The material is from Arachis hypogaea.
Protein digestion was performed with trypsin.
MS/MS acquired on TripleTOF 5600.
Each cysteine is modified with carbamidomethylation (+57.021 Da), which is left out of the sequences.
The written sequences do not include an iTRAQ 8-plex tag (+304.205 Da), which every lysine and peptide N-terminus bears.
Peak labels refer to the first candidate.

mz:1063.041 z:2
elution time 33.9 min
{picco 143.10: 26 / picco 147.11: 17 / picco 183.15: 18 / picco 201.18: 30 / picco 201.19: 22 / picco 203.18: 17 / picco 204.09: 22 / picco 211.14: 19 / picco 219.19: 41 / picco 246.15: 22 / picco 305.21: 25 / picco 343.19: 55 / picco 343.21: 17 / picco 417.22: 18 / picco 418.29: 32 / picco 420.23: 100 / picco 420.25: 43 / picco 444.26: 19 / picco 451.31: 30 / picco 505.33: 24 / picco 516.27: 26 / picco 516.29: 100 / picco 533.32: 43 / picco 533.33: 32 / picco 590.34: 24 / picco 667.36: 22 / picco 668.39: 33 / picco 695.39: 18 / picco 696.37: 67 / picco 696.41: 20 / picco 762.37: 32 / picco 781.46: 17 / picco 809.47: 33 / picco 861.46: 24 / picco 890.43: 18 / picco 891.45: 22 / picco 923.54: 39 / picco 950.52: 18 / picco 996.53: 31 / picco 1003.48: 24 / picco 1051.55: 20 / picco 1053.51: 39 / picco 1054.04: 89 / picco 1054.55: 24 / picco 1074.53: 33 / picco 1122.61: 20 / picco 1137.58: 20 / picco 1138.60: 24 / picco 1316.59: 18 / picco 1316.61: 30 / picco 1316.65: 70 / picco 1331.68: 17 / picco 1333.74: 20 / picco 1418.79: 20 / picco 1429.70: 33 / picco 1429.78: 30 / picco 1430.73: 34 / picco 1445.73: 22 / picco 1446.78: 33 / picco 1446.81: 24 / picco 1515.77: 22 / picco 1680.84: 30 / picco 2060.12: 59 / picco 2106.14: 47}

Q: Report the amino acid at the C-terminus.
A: R = arginine.

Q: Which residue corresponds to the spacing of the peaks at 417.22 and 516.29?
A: A residue mass of 99.07, that of valine (V), matches the observed gap of 99.07.

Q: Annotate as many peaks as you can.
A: 417.22 -> y_4+ | 516.29 -> y_5+ | 762.37 -> y_7+ | 890.43 -> y_8+ | 1074.53 -> y_10+ | 1316.65 -> y_12+ | 1429.70 -> y_13+ | 420.23 -> b_1+ | 533.33 -> b_2+ | 696.37 -> b_3+ | 809.47 -> b_4+ | 1122.61 -> b_7+ | 505.33 -> a_2+ | 668.39 -> a_3+ | 1054.04 -> p-H2O++ | 1054.55 -> p-NH3++

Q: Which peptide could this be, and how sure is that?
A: DLYINQAIQMDVAGNR, 0.99